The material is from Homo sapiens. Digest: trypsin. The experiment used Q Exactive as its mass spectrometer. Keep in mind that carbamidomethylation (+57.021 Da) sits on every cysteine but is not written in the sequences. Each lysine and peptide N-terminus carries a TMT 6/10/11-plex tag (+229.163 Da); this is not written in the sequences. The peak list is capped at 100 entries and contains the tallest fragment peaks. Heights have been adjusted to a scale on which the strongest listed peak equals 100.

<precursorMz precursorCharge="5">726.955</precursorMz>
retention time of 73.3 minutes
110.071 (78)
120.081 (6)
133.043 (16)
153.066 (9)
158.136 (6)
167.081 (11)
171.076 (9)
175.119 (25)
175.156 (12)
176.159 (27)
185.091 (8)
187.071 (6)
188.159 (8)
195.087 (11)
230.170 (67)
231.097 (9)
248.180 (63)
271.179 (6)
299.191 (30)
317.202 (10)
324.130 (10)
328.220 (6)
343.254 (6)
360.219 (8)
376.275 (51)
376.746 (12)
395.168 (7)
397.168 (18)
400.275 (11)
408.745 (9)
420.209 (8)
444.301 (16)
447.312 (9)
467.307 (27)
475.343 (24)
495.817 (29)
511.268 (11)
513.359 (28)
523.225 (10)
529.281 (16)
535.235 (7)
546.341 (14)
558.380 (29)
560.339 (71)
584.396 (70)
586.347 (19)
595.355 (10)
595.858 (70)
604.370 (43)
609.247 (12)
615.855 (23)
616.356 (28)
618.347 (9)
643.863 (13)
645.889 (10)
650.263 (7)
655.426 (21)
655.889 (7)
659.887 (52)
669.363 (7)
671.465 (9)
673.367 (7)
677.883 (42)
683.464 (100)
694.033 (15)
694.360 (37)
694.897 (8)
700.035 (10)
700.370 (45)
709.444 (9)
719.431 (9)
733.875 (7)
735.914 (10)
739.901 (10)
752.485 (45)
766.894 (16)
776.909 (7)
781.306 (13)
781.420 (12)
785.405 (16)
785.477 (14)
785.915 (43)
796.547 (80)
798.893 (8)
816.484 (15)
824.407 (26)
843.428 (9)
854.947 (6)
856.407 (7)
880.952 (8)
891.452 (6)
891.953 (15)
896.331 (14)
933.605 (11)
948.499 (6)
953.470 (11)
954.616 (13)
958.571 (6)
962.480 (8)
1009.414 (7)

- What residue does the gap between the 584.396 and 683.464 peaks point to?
  gap=99.068; residue=valine (V); residue mass=99.068

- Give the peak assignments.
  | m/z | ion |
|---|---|
| 376.28 | y(1) +K |
| 475.34 | y(2) +V |
| 719.43 | y(4) +PM[+15.9949] |
| 360.22 | y(4)++ |
| 816.48 | y(5) +P |
| 408.75 | y(5)++ |
| 343.25 | b(1) +L |
| 400.28 | b(2) +G |
| 513.36 | b(3) +L |
| 584.40 | b(4) +A |
| 683.46 | b(5) +V |
| 796.55 | b(6) +I |
| 933.61 | b(7) +H |
| 467.31 | b(7)++ |
| 495.82 | b(8)++ +G |
| 560.34 | b(9)++ +E |
| 595.86 | b(10)++ +A |
| 659.89 | b(11)++ +Q |
| 739.90 | b(12)++ +C |
| 854.95 | b(14)++ +TE |
| 558.38 | y(3)-CH4SO |
| 604.37 | y(3)-H2O |
| 328.22 | y(4)-CH4SO++ |
| 752.49 | y(5)-CH4SO |
| 376.75 | y(5)-CH4SO++ |
| 618.35 | y(9)-H3PO4++ |
| 798.89 | y(12)-H3PO4++ |
| 856.41 | y(13)-H3PO4++ |
| 781.42 | b(13)-H2O++ |
| 187.07 | internal GE |
| 195.09 | internal HG |
| 231.10 | internal TE |
| 324.13 | internal HGE |
| 395.17 | internal HGEA |
| 110.07 | H immonium |
| 133.04 | C(cam) immonium |
| 230.17 | tag ion |

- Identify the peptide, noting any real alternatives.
  1) LGLAVIHGEAQCTELDMDDGRHS[+79.9663]PPM[+15.9949]VK (confident)

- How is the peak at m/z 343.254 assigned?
  Peak at m/z 343.254, assigned b(1): the first residue (L), charge 1+.